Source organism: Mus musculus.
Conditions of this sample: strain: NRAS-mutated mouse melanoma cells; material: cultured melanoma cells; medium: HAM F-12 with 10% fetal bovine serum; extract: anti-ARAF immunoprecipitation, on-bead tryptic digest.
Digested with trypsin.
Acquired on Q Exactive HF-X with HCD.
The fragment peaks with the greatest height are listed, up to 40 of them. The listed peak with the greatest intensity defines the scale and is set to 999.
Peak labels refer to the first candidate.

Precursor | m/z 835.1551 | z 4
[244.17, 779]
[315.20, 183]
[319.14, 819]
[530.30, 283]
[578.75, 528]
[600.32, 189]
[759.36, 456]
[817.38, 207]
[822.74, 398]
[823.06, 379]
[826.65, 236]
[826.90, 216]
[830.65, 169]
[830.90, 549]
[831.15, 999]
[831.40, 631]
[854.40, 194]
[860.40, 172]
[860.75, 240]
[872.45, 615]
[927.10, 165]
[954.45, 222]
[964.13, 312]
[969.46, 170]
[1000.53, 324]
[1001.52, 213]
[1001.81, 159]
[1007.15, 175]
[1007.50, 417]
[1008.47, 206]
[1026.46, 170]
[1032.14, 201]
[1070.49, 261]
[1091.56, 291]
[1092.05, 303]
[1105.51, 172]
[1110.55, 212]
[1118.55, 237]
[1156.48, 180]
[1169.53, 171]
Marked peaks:
244.17	y2
315.20	y3
530.30	y5
759.36	y7
872.45	y8
1000.53	y9
600.32	y11^2
1091.56	y21^2
817.38	y23^3
969.46	y27^3
1007.15	y28^3
319.14	b3
1156.48	b10
578.75	b10^2
1105.51	b21^2
1169.53	b22^2
822.74	b23^3
860.40	b24^3
1008.47	b28^3
1032.14	b29^3
830.65	p-18^4
830.90	p-17^4
831.15	p-17^4+i
831.40	p-17^4+2i
Shortlist:
1. NGFIQSLKDDPSQSANVLGEAQKLNDSQAPK with a calcium ion in place of two protons (+37.947 Da); the site is not settled (toss-up, 40%)
2. none of these (toss-up, 60%)